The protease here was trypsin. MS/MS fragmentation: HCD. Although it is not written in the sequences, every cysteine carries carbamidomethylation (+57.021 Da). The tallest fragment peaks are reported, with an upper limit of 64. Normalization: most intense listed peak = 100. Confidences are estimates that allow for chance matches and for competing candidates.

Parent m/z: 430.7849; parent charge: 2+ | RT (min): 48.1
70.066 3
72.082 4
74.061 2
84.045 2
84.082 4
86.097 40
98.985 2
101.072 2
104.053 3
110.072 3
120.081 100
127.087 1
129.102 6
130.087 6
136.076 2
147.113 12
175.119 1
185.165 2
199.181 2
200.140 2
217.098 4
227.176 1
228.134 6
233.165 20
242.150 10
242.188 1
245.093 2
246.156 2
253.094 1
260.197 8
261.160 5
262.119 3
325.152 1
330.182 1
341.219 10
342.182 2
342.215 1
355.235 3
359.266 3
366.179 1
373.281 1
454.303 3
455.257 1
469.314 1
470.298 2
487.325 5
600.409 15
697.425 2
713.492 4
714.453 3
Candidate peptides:
  FLIQVIK | weak
  FLLQVLK | weak
Mass alone cannot separate the I and L versions.
Precursor neutral mass: 859.555 Da
Fragment assignments (first sequence): [(72.082, "V immonium"), (84.045, "Q-NH3 immonium"), (84.082, "K-NH3 immonium"), (86.097, "L/I immonium"), (101.072, "Q immonium"), (120.081, "F immonium"), (129.102, "y1-H2O"), (130.087, "y1-NH3"), (147.113, "y1"), (199.181, "internal-LI-CO"), (200.140, "internal-QV-CO"), (227.176, "internal-LI"), (228.134, "internal-QV"), (233.165, "a2"), (242.150, "internal-IQ"), (242.188, "y2-H2O"), (260.197, "y2"), (261.160, "b2"), (341.219, "internal-IQV"), (355.235, "internal-LIQ"), (359.266, "y3"), (454.303, "internal-LIQV"), (469.314, "y4-H2O"), (470.298, "y4-NH3"), (487.325, "y4"), (600.409, "y5"), (697.425, "b6-NH3"), (713.492, "y6"), (714.453, "b6")]